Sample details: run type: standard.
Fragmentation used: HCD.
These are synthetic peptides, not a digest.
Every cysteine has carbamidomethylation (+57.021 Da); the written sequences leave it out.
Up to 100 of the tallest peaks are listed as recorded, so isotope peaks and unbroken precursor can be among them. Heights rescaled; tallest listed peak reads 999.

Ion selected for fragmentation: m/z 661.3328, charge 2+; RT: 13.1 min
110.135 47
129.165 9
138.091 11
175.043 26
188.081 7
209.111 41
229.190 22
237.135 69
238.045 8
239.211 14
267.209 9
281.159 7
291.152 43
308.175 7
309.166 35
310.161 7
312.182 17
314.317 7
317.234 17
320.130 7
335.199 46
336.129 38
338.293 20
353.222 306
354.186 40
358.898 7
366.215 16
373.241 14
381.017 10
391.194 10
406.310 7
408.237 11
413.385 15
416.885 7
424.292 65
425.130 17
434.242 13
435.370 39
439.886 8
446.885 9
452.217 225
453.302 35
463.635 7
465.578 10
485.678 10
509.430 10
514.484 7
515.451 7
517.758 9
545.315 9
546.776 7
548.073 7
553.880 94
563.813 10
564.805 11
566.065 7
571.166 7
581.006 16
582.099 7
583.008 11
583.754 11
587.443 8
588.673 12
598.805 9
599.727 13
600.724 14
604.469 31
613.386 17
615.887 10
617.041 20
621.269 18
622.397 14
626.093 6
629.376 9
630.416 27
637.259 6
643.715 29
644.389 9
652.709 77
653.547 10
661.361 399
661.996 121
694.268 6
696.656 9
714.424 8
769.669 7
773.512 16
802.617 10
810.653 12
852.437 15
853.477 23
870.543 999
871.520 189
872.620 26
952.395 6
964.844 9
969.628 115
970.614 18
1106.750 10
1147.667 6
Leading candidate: NTHVPSSSVTHR
Confidence: 0.60
Could also be: none in contention
Measured neutral mass: 1320.651 Da
Interpreted peaks: 312.182 is y2 | 336.129 is b3-17 | 452.217 is b4 | 852.437 is y8-18